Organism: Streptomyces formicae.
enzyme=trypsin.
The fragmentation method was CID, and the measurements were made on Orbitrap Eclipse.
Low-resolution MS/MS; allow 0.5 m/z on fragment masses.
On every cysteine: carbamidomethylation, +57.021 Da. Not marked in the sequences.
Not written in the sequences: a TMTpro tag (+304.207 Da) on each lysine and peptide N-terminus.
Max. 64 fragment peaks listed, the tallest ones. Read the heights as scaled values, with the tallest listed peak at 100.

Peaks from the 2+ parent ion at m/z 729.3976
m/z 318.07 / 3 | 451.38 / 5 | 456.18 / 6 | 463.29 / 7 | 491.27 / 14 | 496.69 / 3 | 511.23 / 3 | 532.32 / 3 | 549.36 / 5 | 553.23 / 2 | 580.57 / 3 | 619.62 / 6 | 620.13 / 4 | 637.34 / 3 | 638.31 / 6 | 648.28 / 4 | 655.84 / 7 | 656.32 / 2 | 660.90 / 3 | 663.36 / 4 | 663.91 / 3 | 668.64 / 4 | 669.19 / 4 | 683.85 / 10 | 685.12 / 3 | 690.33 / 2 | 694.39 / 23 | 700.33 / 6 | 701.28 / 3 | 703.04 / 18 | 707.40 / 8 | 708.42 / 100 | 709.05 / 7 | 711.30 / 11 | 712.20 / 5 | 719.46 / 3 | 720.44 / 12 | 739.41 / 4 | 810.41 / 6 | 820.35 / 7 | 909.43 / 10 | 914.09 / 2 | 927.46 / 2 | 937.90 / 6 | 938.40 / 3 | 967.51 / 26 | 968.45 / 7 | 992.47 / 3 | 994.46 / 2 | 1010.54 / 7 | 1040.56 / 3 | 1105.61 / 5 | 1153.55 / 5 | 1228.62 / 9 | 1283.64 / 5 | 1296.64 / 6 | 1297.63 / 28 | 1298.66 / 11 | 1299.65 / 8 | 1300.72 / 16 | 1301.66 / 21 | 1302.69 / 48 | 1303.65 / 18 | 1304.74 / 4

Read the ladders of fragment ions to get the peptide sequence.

At charge 2+, a precursor m/z of 729.3976 gives a neutral mass of 1456.781 Da.

y ladder (C-terminus first), start = water + proton (19.018):
y 549.36: +530.34 = residues left unassigned
y 648.28: +98.92 = V
y 719.46: +71.18 = A
y 820.35: +100.89 = T
y 967.51: +147.16 = F
What is left from the last y ion to MH+: 490.28 = W with the terminal +304.21

The b series is read from the N-terminus and starts from a proton (1.007):
b1 491.27: +490.26 = W with the terminal +304.21
b2 638.31: +147.04 = F
b3 739.41: +101.10 = T
b4 810.41: +71.00 = A
b5 909.43: +99.02 = V
b6 1010.54: +101.11 = T
b8 1283.64: +273.10 = a mass that would fit C(+57.02) + L/I, or S + W
MH+ - H2O - last b ion: 156.14 = R

From these steps alone: WFTAVT<273.10>R.

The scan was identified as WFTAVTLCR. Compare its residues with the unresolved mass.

273.10: LC(+57.02), 273.115 by calculation
Calculated mass 1456.782 Da; observed 1456.781 Da.

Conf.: 99%
Interpreted peaks: [(318.07, "y2-NH3"), (463.29, "a1"), (491.27, "b1"), (532.32, "y4-NH3"), (549.36, "y4"), (638.31, "b2"), (648.28, "y5"), (711.30, "a3"), (719.46, "y6"), (720.44, "prec-H2O(2+)"), (739.41, "b3"), (810.41, "b4"), (820.35, "y7"), (909.43, "b5"), (967.51, "y8"), (968.45, "y8 M+1"), (992.47, "b6-H2O"), (1010.54, "b6"), (1105.61, "b7-H2O"), (1283.64, "b8")]